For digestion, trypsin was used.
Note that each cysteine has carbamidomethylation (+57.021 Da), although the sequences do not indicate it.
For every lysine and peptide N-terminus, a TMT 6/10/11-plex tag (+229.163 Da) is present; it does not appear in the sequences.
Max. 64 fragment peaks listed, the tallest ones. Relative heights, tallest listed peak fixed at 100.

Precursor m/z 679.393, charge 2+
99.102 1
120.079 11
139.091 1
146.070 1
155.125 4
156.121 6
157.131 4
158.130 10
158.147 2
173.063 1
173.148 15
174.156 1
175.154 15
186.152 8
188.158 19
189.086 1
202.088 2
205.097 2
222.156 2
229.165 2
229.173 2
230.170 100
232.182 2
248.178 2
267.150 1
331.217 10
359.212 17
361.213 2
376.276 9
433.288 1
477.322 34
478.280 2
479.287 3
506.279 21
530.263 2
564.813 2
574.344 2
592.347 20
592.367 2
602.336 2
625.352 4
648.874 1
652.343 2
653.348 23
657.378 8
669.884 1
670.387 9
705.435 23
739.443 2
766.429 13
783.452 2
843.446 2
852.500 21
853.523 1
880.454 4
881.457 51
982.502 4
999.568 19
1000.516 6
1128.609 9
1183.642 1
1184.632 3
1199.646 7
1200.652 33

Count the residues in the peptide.
7 amino acid residues.

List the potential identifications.
EFFLDTK - near certain, 99%

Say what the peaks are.
120.08: Imm-F
230.17: cleaved tag
331.22: a1
359.21: b1
376.28: y1
477.32: y2
478.28: a2
506.28: b2
574.34: y3-H2O
592.35: y3
625.35: a3
653.35: b3
670.39: prec-H2O++
705.44: y4
766.43: b4
852.50: y5
881.46: b5
982.50: b6
999.57: y6

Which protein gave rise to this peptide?
Sodium/calcium exchanger membrane region domain-containing protein (HaLaN_19241, A0A699ZIR2, Haematococcus lacustris), residues 39 to 45 (other genes whose proteins hold it: 1).